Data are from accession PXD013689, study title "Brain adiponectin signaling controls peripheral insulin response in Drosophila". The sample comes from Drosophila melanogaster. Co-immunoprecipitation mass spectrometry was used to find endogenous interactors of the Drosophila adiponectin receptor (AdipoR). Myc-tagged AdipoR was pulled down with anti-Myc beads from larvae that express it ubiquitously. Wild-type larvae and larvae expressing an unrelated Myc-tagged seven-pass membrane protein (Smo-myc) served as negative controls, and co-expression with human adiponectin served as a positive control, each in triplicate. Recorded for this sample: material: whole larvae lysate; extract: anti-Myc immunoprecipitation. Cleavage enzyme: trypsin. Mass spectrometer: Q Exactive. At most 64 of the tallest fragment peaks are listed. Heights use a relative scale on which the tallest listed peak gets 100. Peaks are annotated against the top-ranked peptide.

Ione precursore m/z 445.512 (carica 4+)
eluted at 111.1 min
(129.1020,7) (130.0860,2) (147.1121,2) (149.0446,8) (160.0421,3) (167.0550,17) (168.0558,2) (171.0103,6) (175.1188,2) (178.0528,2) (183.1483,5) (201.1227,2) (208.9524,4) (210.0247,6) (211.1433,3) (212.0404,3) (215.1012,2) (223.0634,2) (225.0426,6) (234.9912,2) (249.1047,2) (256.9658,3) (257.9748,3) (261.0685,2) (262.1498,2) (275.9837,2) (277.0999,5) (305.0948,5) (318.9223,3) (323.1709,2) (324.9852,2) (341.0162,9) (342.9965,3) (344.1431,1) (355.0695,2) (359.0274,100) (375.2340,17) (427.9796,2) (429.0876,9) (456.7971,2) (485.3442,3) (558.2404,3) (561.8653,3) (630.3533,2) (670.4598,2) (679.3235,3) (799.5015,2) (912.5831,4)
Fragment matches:
147.1121	y1 +K
485.3442	y4 +PIK
670.4598	y6 +GK
799.5015	y7 +E
912.5831	y8 +L
456.7971	y8^2
561.8653	y10^2 +PI
215.1012	b2 +VD
558.2404	b5 +IDD
129.1020	y1-H2O
130.0860	y1-NH3
Sequence: VDIDDVPILEGKPIKK
Probability: 0.90
Mods: none; Chemical formula: C81H139N19O25; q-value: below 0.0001; Neutral mass: 1778.019 Da; Residues whose order the peaks leave open: V1-D2, I3-D5, P7-I8, G11-K12, P13-K15